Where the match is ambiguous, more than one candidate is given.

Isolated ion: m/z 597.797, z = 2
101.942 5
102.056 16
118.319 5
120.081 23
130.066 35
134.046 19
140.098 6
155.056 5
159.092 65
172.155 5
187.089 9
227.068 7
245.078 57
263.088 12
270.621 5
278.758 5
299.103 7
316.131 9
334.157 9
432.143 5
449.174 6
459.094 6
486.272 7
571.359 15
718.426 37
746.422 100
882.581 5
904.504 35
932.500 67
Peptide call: TRDLLFWED, probability 98%
Formula: C55H79N13O17
Explained intensity: 79%
Bond coverage: 4 of 8
From protein: Ferredoxin--NADP+ reductase (SAMN02745219_02205, A0A1M6I5J4)
Residues: 135-143
Specificity: one end was not made by the enzyme
Order taken from the database: T1-L4, L5-F6
Fragment annotation: 134.046: y1 +D, 263.088: y2 +E, 449.174: y3 +W, 486.272: b4, 746.422: b6 +LF, 932.500: b7 +W, 245.078: y2-H2O, 718.426: a6, 904.504: a7, 316.131: WE internal, 334.157: FW internal, 102.056: imm. E, 120.081: imm. F, 159.092: imm. W

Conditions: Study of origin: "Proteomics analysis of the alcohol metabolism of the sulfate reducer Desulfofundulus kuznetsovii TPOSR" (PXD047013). Species sampled: Desulfofundulus sp. TPOSR. Sample details: strain: TPOSR (DSM 110707); genome: GCF_011393055.1; material: cells; time: mid-exponential phase. Protein digestion was performed with trypsin. The fragmentation method was HCD, and the measurements were made on Orbitrap Exploris 480.